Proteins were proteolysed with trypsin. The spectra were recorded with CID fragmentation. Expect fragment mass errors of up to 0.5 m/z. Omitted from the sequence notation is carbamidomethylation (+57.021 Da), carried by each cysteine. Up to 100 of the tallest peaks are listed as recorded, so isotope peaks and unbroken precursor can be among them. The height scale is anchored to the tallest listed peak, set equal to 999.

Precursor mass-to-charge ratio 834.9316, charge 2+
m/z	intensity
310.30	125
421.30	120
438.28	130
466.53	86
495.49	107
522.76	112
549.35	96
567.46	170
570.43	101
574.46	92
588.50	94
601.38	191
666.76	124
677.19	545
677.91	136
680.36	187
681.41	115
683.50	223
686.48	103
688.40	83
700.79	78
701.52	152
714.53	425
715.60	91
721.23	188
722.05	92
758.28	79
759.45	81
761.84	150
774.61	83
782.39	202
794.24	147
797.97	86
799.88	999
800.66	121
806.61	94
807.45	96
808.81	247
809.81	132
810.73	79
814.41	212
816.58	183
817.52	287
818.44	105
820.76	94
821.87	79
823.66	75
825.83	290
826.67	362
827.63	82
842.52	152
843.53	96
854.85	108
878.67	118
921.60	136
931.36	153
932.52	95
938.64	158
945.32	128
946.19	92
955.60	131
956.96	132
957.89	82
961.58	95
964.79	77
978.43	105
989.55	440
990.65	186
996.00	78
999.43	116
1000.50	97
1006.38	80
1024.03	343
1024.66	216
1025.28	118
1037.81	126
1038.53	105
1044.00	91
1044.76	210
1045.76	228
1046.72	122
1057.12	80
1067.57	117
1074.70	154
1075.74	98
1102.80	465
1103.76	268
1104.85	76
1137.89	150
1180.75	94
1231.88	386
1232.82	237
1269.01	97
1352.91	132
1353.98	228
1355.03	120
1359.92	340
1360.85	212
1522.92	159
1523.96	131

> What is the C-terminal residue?
K (lysine).

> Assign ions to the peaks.
1102.80: b9, 989.55: b8, 714.53: b6, 1231.88: b10, 1359.92: b11, 1103.76: b9 isotope, 1232.82: b10 isotope, 1360.85: b11 isotope, 601.38: b5, 680.36: y5, 990.65: b8 isotope, 567.46: y4, 1522.92: b12, 938.64: y7-NH3, 842.52: b7, 955.60: y7, 1523.96: b12 isotope, 438.28: y3, 310.30: y2, 421.30: y3-NH3, 1269.01: y10, 843.53: b7 isotope, 715.60: b6 isotope

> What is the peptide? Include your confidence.
RDESIIQFIEQYK, secure